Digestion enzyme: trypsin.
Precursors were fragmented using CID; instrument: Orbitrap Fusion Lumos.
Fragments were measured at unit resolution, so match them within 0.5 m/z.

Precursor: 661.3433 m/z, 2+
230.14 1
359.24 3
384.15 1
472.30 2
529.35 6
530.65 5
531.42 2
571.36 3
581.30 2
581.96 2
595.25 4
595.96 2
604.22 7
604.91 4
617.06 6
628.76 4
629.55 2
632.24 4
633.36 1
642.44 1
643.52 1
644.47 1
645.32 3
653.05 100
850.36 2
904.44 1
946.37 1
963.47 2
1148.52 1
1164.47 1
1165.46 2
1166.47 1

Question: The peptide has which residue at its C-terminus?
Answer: N (asparagine).

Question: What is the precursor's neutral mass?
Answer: 1320.672 Da, the result of (m/z minus 1.00728) times 2.

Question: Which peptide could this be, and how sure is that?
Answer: [TMT6plex]-ELGMPFREN (prob. 0.99)

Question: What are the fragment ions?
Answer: 850.36 y7, 359.24 b1, 472.30 b2, 529.35 b3, 904.44 b6, 595.25 b8++, 645.32 y5-NH3

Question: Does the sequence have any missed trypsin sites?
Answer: 1 missed, following R7.

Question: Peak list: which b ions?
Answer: b1, b2, b3, b6 and b8.

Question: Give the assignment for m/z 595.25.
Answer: Ion b8++ is the peak at m/z 595.25: the first 8 residues (ELGMPFRE), charge 2+.